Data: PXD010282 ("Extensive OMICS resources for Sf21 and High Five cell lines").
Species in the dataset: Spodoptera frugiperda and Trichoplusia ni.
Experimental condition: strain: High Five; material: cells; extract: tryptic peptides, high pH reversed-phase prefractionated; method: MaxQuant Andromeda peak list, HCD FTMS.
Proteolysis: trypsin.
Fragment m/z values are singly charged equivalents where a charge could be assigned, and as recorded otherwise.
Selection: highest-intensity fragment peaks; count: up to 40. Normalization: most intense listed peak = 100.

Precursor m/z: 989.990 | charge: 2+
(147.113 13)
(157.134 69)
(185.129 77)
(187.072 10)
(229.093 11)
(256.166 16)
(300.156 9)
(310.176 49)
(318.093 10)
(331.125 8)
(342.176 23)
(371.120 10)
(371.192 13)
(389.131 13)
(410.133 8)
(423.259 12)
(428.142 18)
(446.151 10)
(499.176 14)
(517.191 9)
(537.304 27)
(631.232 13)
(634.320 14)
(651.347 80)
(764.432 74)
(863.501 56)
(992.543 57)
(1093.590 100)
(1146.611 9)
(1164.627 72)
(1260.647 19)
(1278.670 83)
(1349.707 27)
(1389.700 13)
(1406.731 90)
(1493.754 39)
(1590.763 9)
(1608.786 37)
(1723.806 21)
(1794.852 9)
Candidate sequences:
1. ALADN[Deamidated]SGANATEVINNIYK: high
Mods: deamidation on N5; Share of listed intensity explained: 91%; Taxon: Trichoplusia ni; Neutral mass: 1977.965 Da; Residues whose order the peaks leave open: A1-L2
Peak identities: {"y9": 1093.590, "y13": 1406.731, "y11": 1278.670, "y5": 651.347, "b2": 185.129, "y6": 764.432, "y10": 1164.627, "a2": 157.134, "y8": 992.543, "y7": 863.501, "y2": 310.176, "y14": 1493.754, "y15": 1608.786, "y4": 537.304, "y12": 1349.707, "internal INN": 342.176, "y16": 1723.806, "b3": 256.166, "y5-NH3": 634.320, "internal ADN[Deamidated]S": 389.131, "b4": 371.192, "y1": 147.113, "y13-NH3": 1389.700, "y3": 423.259, "internal NN": 229.093, "internal DN[Deamidated]S": 318.093, "internal AD": 187.072, "y10-H2O": 1146.611, "y17": 1794.852, "internal LAD": 300.156, "internal N[Deamidated]SGA": 331.125}